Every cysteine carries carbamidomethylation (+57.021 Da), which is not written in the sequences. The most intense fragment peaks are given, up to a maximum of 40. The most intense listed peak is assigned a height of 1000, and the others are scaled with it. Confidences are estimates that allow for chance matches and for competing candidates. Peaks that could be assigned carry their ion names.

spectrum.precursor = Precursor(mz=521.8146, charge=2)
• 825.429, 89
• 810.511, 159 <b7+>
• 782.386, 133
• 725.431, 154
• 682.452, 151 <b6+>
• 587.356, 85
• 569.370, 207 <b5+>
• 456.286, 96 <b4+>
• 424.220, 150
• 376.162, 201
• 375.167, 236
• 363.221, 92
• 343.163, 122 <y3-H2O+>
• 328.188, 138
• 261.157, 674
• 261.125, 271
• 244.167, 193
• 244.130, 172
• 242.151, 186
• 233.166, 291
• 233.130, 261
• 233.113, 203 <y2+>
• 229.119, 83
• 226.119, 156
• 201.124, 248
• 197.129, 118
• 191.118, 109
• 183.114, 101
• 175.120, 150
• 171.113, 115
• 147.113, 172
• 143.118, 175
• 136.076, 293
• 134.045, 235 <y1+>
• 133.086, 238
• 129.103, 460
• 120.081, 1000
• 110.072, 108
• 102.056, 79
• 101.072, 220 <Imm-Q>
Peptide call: LKDVLLQVD (prob. 90%)
Theoretical neutral mass: 1041.6070 Da
Precursor mass error: +7.3 ppm
Intensity explained: 17%
Bonds covered: 5 of 8
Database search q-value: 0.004
Taxon: Homo sapiens
Observed mass: 1041.615 Da
Termini: one end was not made by the enzyme

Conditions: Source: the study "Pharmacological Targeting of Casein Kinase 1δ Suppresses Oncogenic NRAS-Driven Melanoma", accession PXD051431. The specimen is from Homo sapiens. Sample conditions: strain: SK-MEL-103; material: cells; treatment: bait: FLAG-S-NRAS Q61R; extract: tandem affinity purification (anti-FLAG then S-protein). The protease used was trypsin. Spectra from Q Exactive, fragmentation method HCD.